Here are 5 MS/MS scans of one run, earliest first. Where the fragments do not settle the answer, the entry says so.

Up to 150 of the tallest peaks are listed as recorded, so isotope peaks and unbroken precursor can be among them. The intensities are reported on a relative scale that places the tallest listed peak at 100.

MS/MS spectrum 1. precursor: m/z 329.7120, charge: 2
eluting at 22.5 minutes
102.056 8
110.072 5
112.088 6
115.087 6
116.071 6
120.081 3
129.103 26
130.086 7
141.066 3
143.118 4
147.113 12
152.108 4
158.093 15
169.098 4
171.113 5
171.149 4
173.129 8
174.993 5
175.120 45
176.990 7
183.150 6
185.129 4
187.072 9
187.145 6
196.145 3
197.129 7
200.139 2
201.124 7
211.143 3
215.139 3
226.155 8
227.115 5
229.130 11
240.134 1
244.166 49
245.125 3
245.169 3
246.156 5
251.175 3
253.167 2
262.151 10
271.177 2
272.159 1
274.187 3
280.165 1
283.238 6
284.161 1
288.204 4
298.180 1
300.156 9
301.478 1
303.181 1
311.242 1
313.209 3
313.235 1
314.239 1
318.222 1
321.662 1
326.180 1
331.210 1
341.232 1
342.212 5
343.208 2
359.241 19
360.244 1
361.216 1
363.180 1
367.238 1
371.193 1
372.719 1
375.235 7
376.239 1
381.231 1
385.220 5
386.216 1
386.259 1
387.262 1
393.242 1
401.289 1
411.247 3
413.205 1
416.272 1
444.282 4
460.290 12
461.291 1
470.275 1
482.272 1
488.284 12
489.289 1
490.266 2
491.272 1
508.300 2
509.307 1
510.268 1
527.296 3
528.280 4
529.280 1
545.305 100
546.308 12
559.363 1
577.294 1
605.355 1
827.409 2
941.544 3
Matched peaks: nothing assigned
Likeliest peptide: unknown
Precursor neutral mass: 657.409 Da

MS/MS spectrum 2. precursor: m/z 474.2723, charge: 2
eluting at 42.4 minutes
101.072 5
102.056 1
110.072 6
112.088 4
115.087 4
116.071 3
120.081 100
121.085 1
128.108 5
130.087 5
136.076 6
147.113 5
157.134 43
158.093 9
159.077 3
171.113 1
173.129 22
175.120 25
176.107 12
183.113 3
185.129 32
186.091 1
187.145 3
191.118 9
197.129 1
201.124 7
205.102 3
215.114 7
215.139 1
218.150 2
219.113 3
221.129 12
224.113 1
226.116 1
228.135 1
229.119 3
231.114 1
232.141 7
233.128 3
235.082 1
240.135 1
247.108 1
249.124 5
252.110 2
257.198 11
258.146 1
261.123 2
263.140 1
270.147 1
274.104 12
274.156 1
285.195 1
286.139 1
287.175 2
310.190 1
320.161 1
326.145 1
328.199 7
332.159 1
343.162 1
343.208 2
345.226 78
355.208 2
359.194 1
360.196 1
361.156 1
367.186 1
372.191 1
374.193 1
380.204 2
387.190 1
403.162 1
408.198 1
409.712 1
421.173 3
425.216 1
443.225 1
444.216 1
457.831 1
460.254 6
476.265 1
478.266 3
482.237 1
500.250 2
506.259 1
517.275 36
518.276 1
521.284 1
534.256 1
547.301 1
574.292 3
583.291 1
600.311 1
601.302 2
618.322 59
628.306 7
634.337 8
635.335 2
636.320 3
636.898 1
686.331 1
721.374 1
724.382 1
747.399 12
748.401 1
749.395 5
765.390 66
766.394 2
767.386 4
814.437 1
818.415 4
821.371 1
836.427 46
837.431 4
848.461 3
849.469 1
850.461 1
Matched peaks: nothing assigned
Likeliest peptide: no peptide assigned
Precursor neutral mass: 946.530 Da
Some peaks fit a peptide that may have been co-isolated: IAFTGDLGR, charge 2, m/z 475.26; its peaks: 175.120 y1, 185.129 b2, 232.141 y2, 345.226 y3, 460.254 y4, 517.275 y5, 618.322 y6, 765.390 y7, 836.427 y8

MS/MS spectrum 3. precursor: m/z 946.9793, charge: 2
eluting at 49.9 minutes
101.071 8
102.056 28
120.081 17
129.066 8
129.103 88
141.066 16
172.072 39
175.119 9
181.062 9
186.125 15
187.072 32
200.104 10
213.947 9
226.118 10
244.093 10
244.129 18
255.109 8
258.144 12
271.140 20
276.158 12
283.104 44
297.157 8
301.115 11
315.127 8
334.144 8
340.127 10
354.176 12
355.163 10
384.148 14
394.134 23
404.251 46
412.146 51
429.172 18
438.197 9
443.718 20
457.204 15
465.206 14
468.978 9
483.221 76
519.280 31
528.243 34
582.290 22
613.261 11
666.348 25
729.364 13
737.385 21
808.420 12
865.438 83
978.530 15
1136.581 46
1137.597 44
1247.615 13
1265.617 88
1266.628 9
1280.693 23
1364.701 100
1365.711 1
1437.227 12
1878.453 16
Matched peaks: nothing assigned
Likeliest peptide: not identified
Precursor neutral mass: 1891.944 Da
Some peaks fit a peptide that may have been co-isolated: AGEGNVVEGTLGAAFDKEK, charge 2, m/z 946.48; its peaks: 129.066 b2, 276.158 y2, 404.251 y3, 429.172 b5, 519.280 y4, 528.243 b6, 666.348 y5, 737.385 y6, 808.420 y7, 865.438 y8, 978.530 y9, 1364.701 y13

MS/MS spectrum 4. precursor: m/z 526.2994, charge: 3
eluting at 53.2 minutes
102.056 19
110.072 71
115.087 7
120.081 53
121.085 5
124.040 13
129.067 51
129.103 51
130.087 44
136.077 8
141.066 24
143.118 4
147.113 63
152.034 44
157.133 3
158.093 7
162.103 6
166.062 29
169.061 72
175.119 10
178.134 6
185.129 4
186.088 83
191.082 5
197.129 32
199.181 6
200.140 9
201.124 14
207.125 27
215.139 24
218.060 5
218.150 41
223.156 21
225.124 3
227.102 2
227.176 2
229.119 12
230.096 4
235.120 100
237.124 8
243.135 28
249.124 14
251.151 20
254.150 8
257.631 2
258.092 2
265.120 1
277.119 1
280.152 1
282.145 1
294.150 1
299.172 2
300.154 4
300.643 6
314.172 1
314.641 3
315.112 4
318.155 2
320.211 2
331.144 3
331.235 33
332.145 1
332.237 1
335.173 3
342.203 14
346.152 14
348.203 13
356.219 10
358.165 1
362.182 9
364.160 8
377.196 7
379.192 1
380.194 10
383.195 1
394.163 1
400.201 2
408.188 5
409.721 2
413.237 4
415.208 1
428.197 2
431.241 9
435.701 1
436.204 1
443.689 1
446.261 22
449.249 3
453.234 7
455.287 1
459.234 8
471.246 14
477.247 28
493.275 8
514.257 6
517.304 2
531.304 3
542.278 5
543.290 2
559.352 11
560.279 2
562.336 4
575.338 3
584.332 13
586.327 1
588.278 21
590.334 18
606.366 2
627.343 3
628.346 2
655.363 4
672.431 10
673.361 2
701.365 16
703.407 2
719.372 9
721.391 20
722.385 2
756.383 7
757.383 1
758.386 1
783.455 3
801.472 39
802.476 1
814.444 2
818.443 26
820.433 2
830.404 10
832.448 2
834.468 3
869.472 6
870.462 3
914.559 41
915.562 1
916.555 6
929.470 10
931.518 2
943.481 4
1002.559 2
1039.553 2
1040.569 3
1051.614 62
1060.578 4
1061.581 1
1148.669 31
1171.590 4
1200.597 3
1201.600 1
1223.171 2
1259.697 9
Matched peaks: 102.056 imm E, 110.072 imm H, 129.103 y1-H2O, 130.087 y1-NH3, 147.113 y1, 158.093 a2, 169.061 b2-NH3, 186.088 b2, 200.140 y2-H2O, 201.124 y2-NH3, 218.150 y2, 282.145 b3-NH3, 299.172 b3, 300.154 internal DLA, 331.235 y3, 332.237 y3 13C, 342.203 internal IID, 346.152 internal EPH-H2O, 348.203 internal PHI, 356.219 internal IEI, 362.182 internal HIE-H2O, 364.160 internal EPH, 380.194 internal HIE, 413.237 internal IDLA, 446.261 y4, 455.287 internal IIDL, 471.246 internal EIID, 477.247 internal IEPH, 493.275 internal HIEI, 517.304 y9-H2O 2+, 559.352 y5, 590.334 internal PHIEI, 672.431 y6, 783.455 y7-H2O, 801.472 y7, 802.476 y7 13C, 914.559 y8, 915.562 y8 13C, 1051.614 y9, 1148.669 y10, 1259.697 y11-H2O
Likeliest peptide: GQIEPHIEIIDLAK as its M+1 isotope 0.90
Elemental formula: C71H118N18O22
Precursor neutral mass: 1575.876 Da (M+1 peak)
Order taken from the database: G1-Q2

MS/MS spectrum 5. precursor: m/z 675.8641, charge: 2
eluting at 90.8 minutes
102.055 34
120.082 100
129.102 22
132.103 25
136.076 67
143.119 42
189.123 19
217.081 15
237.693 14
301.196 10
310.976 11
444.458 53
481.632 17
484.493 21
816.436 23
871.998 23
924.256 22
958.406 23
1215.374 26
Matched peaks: 102.055 imm E, 120.082 imm F, 132.103 y1, 189.123 y2
Likeliest peptide: TGIFTAELSELGL 0.60
Precursor neutral mass: 1349.714 Da

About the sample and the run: Conditions of this sample: material: cell pellet. The sample was digested using trypsin. Spectra from Q Exactive.